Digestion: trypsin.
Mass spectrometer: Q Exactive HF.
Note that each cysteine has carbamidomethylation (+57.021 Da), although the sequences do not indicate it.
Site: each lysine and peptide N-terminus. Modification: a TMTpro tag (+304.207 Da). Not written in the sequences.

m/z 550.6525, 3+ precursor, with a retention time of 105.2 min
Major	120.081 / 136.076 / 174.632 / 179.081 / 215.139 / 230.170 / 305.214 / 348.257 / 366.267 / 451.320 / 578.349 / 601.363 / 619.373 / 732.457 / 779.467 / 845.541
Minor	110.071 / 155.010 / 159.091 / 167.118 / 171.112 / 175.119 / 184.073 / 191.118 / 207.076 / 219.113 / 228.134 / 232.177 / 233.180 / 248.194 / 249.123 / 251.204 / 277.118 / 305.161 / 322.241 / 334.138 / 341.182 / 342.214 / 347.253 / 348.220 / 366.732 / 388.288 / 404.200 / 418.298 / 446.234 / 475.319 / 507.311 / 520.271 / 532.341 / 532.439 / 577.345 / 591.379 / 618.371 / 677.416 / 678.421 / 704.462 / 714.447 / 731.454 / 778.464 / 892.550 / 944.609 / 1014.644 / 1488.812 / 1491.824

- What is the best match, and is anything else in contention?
  1. LGGSLIVAFEGSPV, confident, 99%

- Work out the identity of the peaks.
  [(215.139, "y2"), (732.457, "b5"), (619.373, "b4"), (845.541, "b6"), (120.081, "imm(F)"), (305.214, "tag ion"), (601.363, "b4-18"), (418.298, "b1"), (704.462, "a5"), (532.341, "b3"), (714.447, "b5-18"), (591.379, "a4"), (944.609, "b7"), (334.138, "int. FEG"), (341.182, "y4-18"), (475.319, "b2")]

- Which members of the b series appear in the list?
  b1, b2, b3, b4, b5, b6 and b7.